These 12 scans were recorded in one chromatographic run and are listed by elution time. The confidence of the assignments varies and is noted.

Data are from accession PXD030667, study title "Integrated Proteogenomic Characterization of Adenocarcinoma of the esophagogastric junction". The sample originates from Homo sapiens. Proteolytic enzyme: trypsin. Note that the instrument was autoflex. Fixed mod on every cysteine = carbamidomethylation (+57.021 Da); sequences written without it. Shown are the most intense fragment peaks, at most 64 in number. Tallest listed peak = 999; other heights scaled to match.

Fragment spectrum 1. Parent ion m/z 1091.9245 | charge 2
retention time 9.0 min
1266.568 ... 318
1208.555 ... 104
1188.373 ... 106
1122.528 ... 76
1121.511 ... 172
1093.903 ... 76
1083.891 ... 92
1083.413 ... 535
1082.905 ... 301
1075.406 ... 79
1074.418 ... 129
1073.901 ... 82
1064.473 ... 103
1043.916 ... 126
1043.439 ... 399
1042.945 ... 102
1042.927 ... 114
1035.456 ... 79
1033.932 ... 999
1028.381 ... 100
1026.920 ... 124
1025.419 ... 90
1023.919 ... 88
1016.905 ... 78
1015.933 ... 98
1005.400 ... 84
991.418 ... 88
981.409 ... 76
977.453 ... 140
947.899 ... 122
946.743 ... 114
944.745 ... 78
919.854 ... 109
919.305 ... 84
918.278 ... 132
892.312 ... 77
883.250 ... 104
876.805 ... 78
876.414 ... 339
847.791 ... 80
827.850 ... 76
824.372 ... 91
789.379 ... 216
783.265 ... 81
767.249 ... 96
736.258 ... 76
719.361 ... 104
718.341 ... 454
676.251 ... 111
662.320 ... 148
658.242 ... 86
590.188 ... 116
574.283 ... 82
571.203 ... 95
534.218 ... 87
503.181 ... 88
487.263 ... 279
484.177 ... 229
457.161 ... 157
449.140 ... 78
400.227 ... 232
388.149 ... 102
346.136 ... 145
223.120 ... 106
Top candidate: SSGNSSSS[Phospho]GSGSGSTSAGSSSPGAR
Chance of being right: 0.25
Lower-ranked matches: SSGNSSS[Phospho]SGSGSGSTSAGSSSPGAR 0.20; SSGNSSSSGS[Phospho]GSGSTSAGSSSPGAR 0.20; SSGNSS[Phospho]SSGSGSGSTSAGSSSPGAR 0.15; none of these 0.20
The doubt is over which residue is modified.
Annotated peaks (first sequence): 400.227 (y4); 487.263 (y5); 574.283 (y6); 718.341 (y8); 789.379 (y9); 876.414 (y10); 977.453 (y11); 1064.473 (y12); 1121.511 (y13); 1208.555 (y14); 346.136 (b4); 918.278 (b10); 503.181 (b6-NH3); 676.251 (b8-H3PO4); 1188.373 (b14-H2O); 1042.945 (precursor-H3PO4²⁺); 1082.905 (precursor-H2O²⁺); 1083.413 (precursor-NH3²⁺)

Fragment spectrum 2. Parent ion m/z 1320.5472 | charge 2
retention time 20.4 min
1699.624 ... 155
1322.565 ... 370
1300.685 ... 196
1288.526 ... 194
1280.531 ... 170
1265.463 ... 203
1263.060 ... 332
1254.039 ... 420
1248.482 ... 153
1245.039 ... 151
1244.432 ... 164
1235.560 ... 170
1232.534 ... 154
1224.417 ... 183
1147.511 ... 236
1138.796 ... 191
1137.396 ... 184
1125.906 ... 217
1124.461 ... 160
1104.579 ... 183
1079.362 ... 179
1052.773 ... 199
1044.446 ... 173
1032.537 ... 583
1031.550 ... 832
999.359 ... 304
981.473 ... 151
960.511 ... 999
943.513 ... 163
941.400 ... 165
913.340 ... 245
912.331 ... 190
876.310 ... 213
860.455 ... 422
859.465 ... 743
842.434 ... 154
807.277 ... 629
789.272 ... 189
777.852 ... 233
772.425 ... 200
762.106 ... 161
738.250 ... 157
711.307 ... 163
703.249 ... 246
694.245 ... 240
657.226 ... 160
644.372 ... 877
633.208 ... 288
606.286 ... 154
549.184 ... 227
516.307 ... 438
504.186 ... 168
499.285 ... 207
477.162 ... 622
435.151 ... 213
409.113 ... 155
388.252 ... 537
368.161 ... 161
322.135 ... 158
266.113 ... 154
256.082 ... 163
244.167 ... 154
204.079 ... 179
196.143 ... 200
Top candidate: M[Oxidation]AEESSSSSSSSS[Phospho]PTAATSQQQQLK
Chance of being right: 0.65
Lower-ranked matches: M[Oxidation]AEESSSSSSSS[Phospho]SPTAATSQQQQLK 0.20; M[Oxidation]AEESSSSSSS[Phospho]SSPTAATSQQQQLK 0.10
The doubt is over which residue is modified.
Source protein: Cullin-4B (CUL4B, Q13620) | Protein's organism: Homo sapiens
Annotated peaks (first sequence): 388.252 (y3); 516.307 (y4); 644.372 (y5); 772.425 (y6); 859.465 (y7); 960.511 (y8); 1031.550 (y9); 1300.685 (y12); 777.852 (y14²⁺); 477.162 (b4); 738.250 (b7); 912.331 (b9); 999.359 (b10); 499.285 (y4-NH3); 842.434 (y7-NH3); 633.208 (b6-H2O); 807.277 (b8-H2O)

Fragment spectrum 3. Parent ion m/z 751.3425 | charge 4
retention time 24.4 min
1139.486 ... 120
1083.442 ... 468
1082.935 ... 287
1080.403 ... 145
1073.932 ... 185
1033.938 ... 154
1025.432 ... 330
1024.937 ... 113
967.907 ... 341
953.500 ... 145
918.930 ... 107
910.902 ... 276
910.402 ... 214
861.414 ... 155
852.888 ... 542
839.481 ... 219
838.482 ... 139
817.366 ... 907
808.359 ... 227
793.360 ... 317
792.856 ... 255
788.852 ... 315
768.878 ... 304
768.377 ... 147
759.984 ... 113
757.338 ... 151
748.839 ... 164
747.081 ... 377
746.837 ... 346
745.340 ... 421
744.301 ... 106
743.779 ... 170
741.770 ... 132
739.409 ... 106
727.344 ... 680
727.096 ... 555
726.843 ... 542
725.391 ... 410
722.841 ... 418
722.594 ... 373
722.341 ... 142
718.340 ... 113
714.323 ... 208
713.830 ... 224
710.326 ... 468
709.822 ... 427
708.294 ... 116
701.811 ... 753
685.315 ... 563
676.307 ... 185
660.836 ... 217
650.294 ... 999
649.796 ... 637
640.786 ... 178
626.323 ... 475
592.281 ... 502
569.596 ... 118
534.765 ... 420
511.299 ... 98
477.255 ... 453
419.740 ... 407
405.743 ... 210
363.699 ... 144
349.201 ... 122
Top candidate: RKPEDVLDDDDAGSAPLKS[Phospho]SGQHQNDK
Chance of being right: 0.55
Lower-ranked matches: RKPEDVLDDDDAGSAPLKSS[Phospho]GQHQNDK 0.40
The doubt is over which residue is modified.
Source protein: Basigin (BSG, P35613) | Protein's organism: Homo sapiens
Annotated peaks (first sequence): 1080.403 (y9); 709.822 (y12²⁺); 745.340 (y13²⁺); 788.852 (y14²⁺); 817.366 (y15²⁺); 852.888 (y16²⁺); 910.402 (y17²⁺); 967.907 (y18²⁺); 1025.432 (y19²⁺); 1082.935 (y20²⁺); 1139.486 (y21²⁺); 759.984 (y21³⁺); 511.299 (b4); 626.323 (b5); 725.391 (b6); 838.482 (b7); 419.740 (b7²⁺); 953.500 (b8); 477.255 (b8²⁺); 534.765 (b9²⁺); 592.281 (b10²⁺); 649.796 (b11²⁺); 685.315 (b12²⁺); 713.830 (b13²⁺); 757.338 (b14²⁺); 792.856 (b15²⁺); 808.359 (y7-H2O); 660.836 (y12-H3PO4²⁺); 768.377 (y15-H3PO4²⁺); 861.414 (y17-H3PO4²⁺); 918.930 (y18-H3PO4²⁺); 1033.938 (y20-H3PO4²⁺); 1073.932 (y20-H2O²⁺); 640.786 (b11-H2O²⁺); 676.307 (b12-H2O²⁺); 748.839 (b14-NH3²⁺); 726.843 (precursor-H3PO4⁴⁺); 746.837 (precursor-H2O⁴⁺); 747.081 (precursor-NH3⁴⁺); 650.294 (b11²⁺ 13C); 710.326 (y12²⁺ 13C); 727.096 (precursor-H3PO4⁴⁺ 13C); 727.344 (precursor-H3PO4⁴⁺ 13C2); 793.360 (b15²⁺ 13C); 910.902 (y17²⁺ 13C); 1083.442 (y20²⁺ 13C)

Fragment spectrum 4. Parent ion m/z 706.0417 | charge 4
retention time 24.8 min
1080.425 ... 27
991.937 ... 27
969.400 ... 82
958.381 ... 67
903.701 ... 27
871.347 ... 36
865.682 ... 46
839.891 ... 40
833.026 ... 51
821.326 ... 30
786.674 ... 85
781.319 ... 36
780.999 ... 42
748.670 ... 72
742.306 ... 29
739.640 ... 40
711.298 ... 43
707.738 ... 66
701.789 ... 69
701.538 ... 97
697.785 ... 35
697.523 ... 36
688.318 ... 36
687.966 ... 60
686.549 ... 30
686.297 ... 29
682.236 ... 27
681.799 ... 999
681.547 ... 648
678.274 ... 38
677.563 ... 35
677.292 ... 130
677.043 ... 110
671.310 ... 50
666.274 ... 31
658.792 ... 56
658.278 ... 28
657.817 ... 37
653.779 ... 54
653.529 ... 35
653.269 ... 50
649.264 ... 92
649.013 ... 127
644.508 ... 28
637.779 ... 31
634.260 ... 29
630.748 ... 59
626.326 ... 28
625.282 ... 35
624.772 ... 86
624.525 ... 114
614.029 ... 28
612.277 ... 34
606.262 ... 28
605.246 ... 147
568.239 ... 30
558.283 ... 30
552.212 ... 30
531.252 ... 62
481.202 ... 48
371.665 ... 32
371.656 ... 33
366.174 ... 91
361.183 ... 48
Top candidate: LDHDLS[Phospho]LDRESEAGTGSSEHEDGER
Chance of being right: 0.50
Lower-ranked matches: LDHDLSLDRES[Phospho]EAGTGSSEHEDGER 0.35
The doubt is over which residue is modified.
Source protein: DmX-like protein 2 (DMXL2, Q8TDJ6) | Protein's organism: Homo sapiens
Annotated peaks (first sequence): 361.183 (y3); 605.246 (y5); 742.306 (y6); 371.656 (y6²⁺); 871.347 (y7); 958.381 (y8); 630.748 (y12²⁺); 666.274 (y13²⁺); 780.999 (y21³⁺); 649.013 (y23⁴⁺); 366.174 (b3); 481.202 (b4); 637.779 (b10²⁺); 781.319 (b13²⁺); 739.640 (b20³⁺); 839.891 (b16-H3PO4²⁺); 681.547 (precursor-H3PO4⁴⁺); 701.538 (precursor-H2O⁴⁺); 701.789 (precursor-NH3⁴⁺); 552.212 (internal S[Phospho]LDR); 649.264 (y23⁴⁺ 13C); 681.799 (precursor-H3PO4⁴⁺ 13C)

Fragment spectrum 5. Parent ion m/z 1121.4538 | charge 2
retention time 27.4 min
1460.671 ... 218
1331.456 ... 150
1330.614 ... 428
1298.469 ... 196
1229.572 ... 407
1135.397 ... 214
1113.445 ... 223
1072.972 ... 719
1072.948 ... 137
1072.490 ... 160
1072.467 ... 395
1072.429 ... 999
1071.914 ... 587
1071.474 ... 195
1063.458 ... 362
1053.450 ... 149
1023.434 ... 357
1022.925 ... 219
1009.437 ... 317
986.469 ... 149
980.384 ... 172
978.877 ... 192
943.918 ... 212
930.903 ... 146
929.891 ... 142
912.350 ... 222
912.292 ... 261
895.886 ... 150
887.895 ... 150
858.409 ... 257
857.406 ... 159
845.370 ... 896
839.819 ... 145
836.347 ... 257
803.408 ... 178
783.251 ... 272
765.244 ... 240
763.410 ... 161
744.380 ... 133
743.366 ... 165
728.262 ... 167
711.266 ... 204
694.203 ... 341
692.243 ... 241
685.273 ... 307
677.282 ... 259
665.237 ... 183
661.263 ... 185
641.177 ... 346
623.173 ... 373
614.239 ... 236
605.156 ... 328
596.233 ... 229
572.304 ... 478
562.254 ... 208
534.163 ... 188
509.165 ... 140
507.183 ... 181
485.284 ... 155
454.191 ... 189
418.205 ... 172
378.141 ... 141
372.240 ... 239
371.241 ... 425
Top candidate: EQS[Phospho]SEAAETGVSENEENPVR
Chance of being right: 0.60
Lower-ranked matches: EQSS[Phospho]EAAETGVSENEENPVR 0.40
The doubt is over which residue is modified.
Source protein: Sister chromatid cohesion protein PDS5 homolog A (PDS5A, Q29RF7) | Protein's organism: Homo sapiens
Annotated peaks (first sequence): 371.241 (y3); 485.284 (y4); 743.366 (y6); 857.406 (y7); 1229.572 (y11); 1330.614 (y12); 641.177 (b5); 783.251 (b7); 912.292 (b8); 943.918 (y18-H3PO4²⁺); 623.173 (b5-H2O); 614.239 (b6-H3PO4); 694.203 (b6-H2O); 685.273 (b7-H3PO4); 765.244 (b7-H2O); 1072.467 (precursor-H3PO4²⁺); 1072.972 (precursor-H3PO4²⁺ 13C)

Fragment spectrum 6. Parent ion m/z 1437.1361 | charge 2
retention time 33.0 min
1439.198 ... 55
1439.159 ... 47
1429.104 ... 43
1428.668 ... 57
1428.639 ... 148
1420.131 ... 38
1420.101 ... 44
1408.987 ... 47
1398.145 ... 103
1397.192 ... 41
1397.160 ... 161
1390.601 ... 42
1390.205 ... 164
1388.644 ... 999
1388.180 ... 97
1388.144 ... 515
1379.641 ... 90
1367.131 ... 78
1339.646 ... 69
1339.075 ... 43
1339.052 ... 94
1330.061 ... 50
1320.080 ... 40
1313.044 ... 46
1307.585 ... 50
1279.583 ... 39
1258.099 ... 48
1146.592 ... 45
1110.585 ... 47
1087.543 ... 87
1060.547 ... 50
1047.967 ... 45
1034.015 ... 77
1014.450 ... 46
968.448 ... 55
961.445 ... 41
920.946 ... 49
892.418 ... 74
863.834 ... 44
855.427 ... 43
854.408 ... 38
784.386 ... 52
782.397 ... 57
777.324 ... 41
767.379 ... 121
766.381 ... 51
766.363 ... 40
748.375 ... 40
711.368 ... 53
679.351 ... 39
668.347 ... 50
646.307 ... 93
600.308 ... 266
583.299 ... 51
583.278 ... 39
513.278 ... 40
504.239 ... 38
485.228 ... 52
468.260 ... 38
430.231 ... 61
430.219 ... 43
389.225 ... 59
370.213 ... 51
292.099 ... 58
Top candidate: RAPSTSPS[Phospho]FEGTQETYTVAHEENVR
Chance of being right: 0.20
Lower-ranked matches: RAPSTSPSFEGTQET[Phospho]YTVAHEENVR 0.15; RAPSTSPSFEGT[Phospho]QETYTVAHEENVR 0.15; RAPSTSPSFEGTQETYT[Phospho]VAHEENVR 0.10; none of these 0.40
The doubt is over which residue is modified.
Annotated peaks (first sequence): 646.307 (y5); 854.408 (y7); 513.278 (b5); 600.308 (b6); 766.363 (y6-NH3); 583.278 (b6-NH3); 679.351 (b7-H2O); 766.381 (b8-H3PO4); 961.445 (b18-H3PO4²⁺); 1388.144 (precursor-H3PO4²⁺); 1428.639 (precursor-NH3²⁺); 1388.644 (precursor-H3PO4²⁺ 13C)

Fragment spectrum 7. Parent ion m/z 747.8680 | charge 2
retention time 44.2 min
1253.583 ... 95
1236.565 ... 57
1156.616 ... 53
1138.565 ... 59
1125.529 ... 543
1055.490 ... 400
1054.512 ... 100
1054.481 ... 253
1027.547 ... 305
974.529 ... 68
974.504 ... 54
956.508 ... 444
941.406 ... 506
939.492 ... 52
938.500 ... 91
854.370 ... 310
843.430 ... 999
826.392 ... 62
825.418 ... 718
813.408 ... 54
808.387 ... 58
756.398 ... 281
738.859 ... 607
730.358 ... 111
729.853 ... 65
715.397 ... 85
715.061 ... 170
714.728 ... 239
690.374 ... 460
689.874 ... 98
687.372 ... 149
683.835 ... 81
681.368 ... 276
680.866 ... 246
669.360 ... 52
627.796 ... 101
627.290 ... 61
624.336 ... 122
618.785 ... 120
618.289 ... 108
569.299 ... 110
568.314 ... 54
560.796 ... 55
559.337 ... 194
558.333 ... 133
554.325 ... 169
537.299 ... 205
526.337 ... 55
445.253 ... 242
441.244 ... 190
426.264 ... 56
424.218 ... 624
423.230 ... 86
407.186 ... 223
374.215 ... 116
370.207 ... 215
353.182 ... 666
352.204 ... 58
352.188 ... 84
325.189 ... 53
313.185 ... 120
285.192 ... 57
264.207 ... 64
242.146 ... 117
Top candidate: QLQALSS[Phospho]ELAQAR
Chance of being right: 0.99
Lower-ranked matches: none found
Modified residues: phosphorylation on S7 | Source protein: Radixin (RDX, P35241) | Protein's organism: Homo sapiens
Annotated peaks: 374.215 (y3); 445.253 (y4); 558.333 (y5); 687.372 (y6); 854.370 (y7); 941.406 (y8); 1054.481 (y9); 1125.529 (y10); 1253.583 (y11); 627.290 (y11²⁺); 683.835 (y12²⁺); 242.146 (b2); 370.207 (b3); 441.244 (b4); 554.325 (b5); 669.360 (y6-H2O); 756.398 (y7-H3PO4); 843.430 (y8-H3PO4); 956.508 (y9-H3PO4); 1027.547 (y10-H3PO4); 1236.565 (y11-NH3); 618.289 (y11-H2O²⁺); 618.785 (y11-NH3²⁺); 352.204 (b3-H2O); 353.182 (b3-NH3); 423.230 (b4-H2O); 424.218 (b4-NH3); 537.299 (b5-NH3); 624.336 (b6-NH3); 738.859 (precursor-H2O²⁺); 313.185 (internal LQA)

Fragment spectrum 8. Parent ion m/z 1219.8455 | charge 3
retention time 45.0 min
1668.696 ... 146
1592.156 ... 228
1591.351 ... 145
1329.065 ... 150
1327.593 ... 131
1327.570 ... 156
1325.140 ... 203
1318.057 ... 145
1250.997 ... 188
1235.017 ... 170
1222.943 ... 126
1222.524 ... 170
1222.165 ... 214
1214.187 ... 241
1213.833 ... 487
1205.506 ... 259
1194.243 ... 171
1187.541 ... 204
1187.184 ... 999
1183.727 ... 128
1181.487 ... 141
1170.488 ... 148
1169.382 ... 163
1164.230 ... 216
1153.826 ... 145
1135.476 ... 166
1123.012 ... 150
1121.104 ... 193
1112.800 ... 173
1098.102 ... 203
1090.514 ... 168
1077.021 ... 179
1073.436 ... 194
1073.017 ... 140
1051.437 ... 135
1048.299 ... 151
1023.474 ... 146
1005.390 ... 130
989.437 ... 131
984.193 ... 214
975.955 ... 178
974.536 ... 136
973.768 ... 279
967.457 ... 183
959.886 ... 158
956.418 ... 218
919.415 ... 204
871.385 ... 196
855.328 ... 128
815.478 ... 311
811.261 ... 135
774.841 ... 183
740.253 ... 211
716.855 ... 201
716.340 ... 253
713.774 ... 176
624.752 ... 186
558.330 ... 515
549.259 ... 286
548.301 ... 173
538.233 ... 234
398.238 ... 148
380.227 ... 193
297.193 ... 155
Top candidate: KPAT[Phospho]PAEDDEDDDIDLFGSDNEEEDKEAAQLR
Chance of being right: 0.90
Lower-ranked matches: none found
Modified residues: phosphorylation on T4 | Source protein: Elongation factor 1-delta (EEF1D, P29692) | Protein's organism: Homo sapiens
Annotated peaks: 558.330 (y5); 815.478 (y7); 716.340 (y12²⁺); 919.415 (y16²⁺); 975.955 (y17²⁺); 297.193 (b3); 1005.390 (b9); 740.253 (b13²⁺); 967.457 (y17-NH3²⁺); 1318.057 (y23-H2O²⁺); 380.227 (b4-H3PO4); 1250.997 (b23-H3PO4²⁺); 1187.184 (precursor-H3PO4³⁺); 1213.833 (precursor-H2O³⁺); 1214.187 (precursor-NH3³⁺)

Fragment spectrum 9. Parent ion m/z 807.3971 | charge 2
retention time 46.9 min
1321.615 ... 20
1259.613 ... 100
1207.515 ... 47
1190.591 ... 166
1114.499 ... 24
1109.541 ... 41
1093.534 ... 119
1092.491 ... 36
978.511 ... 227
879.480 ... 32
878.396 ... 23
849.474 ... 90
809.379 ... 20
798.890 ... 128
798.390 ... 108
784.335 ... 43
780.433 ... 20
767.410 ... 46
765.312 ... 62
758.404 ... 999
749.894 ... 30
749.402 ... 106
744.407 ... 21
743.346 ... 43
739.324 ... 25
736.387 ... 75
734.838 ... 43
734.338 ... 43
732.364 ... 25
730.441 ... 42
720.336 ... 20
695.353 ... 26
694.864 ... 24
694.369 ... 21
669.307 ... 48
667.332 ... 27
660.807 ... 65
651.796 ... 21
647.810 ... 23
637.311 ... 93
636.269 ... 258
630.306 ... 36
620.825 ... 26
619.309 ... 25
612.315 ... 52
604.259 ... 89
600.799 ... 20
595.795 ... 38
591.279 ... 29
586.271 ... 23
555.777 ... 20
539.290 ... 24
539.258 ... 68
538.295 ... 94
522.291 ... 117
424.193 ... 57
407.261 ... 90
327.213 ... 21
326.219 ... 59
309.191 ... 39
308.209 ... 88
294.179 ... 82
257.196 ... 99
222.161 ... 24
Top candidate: [Acetyl]-MPHIDNDVKLDFK
Chance of being right: 0.85
Lower-ranked matches: [Acetyl]-MPHIDNDVKDLFK 0.05
These differ by one swap of neighbours.
Modified residues: acetylation on the N-terminus | Source protein: GMP reductase 2 (GMPR2, Q9P2T1) | Protein's organism: Homo sapiens
Annotated peaks (first sequence): 294.179 (y2); 522.291 (y4); 978.511 (y8); 1093.534 (y9); 636.269 (b5); 1092.491 (b9); 660.807 (b11²⁺); 734.338 (b12²⁺); 651.796 (b11-H2O²⁺); 798.390 (precursor-H2O²⁺); 734.838 (b12²⁺ 13C); 798.890 (precursor-H2O²⁺ 13C)

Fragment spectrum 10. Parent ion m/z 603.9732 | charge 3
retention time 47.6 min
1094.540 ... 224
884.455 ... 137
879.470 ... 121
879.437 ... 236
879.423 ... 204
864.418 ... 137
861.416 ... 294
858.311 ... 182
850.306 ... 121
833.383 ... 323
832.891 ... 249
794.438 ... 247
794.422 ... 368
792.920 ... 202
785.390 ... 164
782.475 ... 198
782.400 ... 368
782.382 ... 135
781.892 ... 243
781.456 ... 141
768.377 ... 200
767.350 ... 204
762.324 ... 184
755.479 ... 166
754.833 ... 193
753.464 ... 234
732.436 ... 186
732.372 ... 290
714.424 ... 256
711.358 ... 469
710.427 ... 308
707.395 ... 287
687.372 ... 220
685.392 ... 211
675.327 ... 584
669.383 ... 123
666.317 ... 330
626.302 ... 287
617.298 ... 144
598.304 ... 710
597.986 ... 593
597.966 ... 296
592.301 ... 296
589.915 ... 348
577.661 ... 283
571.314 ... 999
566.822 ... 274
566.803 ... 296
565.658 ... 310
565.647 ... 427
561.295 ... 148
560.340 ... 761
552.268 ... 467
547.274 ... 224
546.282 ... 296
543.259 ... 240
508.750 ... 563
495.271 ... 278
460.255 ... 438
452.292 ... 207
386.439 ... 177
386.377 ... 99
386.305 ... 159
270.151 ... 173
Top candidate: LRS[Phospho]LESLHSFVAAATK
Chance of being right: 0.75
Lower-ranked matches: LRSLES[Phospho]LHSFVAAATK 0.20
The doubt is over which residue is modified.
Source protein: Plectin (PLEC, Q15149) | Protein's organism: Homo sapiens
Annotated peaks (first sequence): 560.340 (y6); 707.395 (y7); 794.438 (y8); 687.372 (y13²⁺); 879.437 (b7); 508.750 (b8²⁺); 552.268 (b9²⁺); 675.327 (b11²⁺); 781.892 (b14²⁺); 452.292 (b4-H3PO4); 781.456 (b7-H3PO4); 861.416 (b7-H2O); 543.259 (b9-H2O²⁺); 617.298 (b10-NH3²⁺); 666.317 (b11-H2O²⁺); 571.314 (precursor-H3PO4³⁺); 597.986 (precursor-H2O³⁺); 598.304 (precursor-NH3³⁺); 782.400 (b14²⁺ 13C)

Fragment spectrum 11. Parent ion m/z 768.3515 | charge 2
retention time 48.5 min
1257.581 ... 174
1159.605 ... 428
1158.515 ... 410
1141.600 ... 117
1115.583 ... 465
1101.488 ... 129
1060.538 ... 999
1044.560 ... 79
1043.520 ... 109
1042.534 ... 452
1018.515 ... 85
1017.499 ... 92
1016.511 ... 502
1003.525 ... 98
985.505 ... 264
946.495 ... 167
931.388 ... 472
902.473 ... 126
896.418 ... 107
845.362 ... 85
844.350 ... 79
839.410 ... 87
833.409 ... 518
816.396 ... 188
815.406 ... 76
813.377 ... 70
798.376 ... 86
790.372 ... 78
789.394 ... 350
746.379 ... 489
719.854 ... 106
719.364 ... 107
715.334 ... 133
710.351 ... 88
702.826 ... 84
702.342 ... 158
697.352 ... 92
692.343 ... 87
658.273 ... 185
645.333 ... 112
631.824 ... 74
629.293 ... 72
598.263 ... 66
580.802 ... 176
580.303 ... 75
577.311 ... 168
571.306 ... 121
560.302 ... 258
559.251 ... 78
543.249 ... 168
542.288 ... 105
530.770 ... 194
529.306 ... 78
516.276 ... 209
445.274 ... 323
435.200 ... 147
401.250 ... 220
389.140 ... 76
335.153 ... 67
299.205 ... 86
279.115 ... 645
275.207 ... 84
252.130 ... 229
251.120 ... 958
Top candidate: MFVGGLSWDTS[Phospho]KK
Chance of being right: 0.80
Lower-ranked matches: MFVGGLSWDT[Phospho]SKK 0.15
The doubt is over which residue is modified.
Source protein: Heterogeneous nuclear ribonucleoprotein A/B (HNRNPAB, Q99729) | Protein's organism: Homo sapiens
Annotated peaks (first sequence): 275.207 (y2); 543.249 (y4); 658.273 (y5); 844.350 (y6); 931.388 (y7); 1101.488 (y9); 1158.515 (y10); 1257.581 (y11); 629.293 (y11²⁺); 702.826 (y12²⁺); 279.115 (b2); 435.200 (b4); 692.343 (b7); 445.274 (y4-H3PO4); 560.302 (y5-H3PO4); 746.379 (y6-H3PO4); 833.409 (y7-H3PO4); 946.495 (y8-H3PO4); 1003.525 (y9-H3PO4); 1060.538 (y10-H3PO4); 530.770 (y10-H3PO4²⁺); 1159.605 (y11-H3PO4); 580.303 (y11-H3PO4²⁺); 251.120 (a2); 719.364 (precursor-H3PO4²⁺); 389.140 (internal SWD)

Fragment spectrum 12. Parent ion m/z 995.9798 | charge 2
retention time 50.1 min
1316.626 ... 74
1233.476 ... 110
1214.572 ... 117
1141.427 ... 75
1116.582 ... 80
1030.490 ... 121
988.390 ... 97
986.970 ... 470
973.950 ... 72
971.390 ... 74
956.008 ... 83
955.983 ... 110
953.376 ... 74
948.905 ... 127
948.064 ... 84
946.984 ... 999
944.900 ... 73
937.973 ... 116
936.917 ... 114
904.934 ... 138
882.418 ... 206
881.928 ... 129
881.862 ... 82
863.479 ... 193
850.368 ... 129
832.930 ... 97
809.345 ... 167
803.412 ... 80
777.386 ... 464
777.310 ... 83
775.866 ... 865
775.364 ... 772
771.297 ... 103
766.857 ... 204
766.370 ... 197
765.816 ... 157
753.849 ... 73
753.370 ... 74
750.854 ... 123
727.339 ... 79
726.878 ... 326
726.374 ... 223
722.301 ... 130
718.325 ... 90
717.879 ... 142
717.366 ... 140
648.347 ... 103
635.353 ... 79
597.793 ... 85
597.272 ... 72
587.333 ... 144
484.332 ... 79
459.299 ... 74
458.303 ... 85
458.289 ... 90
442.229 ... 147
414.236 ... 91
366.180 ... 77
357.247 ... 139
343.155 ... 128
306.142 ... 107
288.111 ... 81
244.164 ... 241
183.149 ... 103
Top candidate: LDNVPHTPS[Phospho]SYIETLPK
Chance of being right: 0.80
Lower-ranked matches: LDNVPHTPSS[Phospho]YIETLPK 0.15
The doubt is over which residue is modified.
Source protein: Nucleosome assembly protein 1-like 4 (NAP1L4, Q99733) | Protein's organism: Homo sapiens
Annotated peaks (first sequence): 244.164 (y2); 357.247 (y3); 458.303 (y4); 587.333 (y5); 863.479 (y7); 1214.572 (y10); 775.364 (y13²⁺); 881.928 (y15²⁺); 343.155 (b3); 442.229 (b4); 777.386 (b7); 1116.582 (y10-H3PO4); 718.325 (y12-NH3²⁺); 726.374 (y13-H3PO4²⁺); 766.370 (y13-H2O²⁺); 766.857 (y13-NH3²⁺); 832.930 (y15-H3PO4²⁺); 1030.490 (b10-H3PO4); 597.272 (b11-H3PO4²⁺); 809.345 (b14-NH3²⁺); 946.984 (precursor-H3PO4²⁺); 986.970 (precursor-H2O²⁺); 726.878 (y13-H3PO4²⁺ 13C); 775.866 (y13²⁺ 13C)